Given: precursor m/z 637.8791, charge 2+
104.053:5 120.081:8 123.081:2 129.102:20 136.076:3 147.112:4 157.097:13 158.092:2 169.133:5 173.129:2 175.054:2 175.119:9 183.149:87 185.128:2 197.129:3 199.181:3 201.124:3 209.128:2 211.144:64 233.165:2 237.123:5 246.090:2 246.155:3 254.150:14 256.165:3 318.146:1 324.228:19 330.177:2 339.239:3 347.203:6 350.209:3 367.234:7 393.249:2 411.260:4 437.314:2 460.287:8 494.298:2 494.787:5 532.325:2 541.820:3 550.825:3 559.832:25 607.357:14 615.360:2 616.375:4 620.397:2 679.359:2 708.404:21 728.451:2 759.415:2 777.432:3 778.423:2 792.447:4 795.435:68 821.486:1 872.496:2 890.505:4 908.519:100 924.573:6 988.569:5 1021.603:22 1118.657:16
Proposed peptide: (carb)-IPILSTFLTAR
Confidence: high
Calculated monoisotopic mass: 1273.7394 Da
Matched intensity: 85%
Bond coverage: 10 of 10
From protein: Neurochondrin (NCDN, Q9UBB6)
Taxon: Homo sapiens
Observed mass: 1273.744 Da
Annotated peaks: y1 at 175.119; y2 at 246.155; y3 at 347.203; y4 at 460.287; y5 at 607.357; y6 at 708.404; y7 at 795.435; y8 at 908.519; y9 at 1021.603; y10 at 1118.657; y10 2+ at 559.832; b1 at 157.097; b2 at 254.150; b3 at 367.234; y1-NH3 at 158.092; y3-NH3 at 330.177; y7-H2O at 777.432; y8-H2O at 890.505; y10-H2O 2+ at 550.825; a1 at 129.102; a3 at 339.239; internal LS-CO at 173.129; internal PI-CO at 183.149; internal LS at 201.124; internal PI at 211.144; internal PIL at 324.228; internal PILS at 411.260; F immonium at 120.081

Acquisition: The material is from Homo sapiens. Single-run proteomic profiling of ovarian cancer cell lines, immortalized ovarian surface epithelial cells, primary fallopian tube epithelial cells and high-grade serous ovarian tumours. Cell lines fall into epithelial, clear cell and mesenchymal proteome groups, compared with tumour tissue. Experimental condition: material: cell line; strain: KURAMOCHI. Peptides were generated by digestion with trypsin. Spectra were acquired by HCD fragmentation.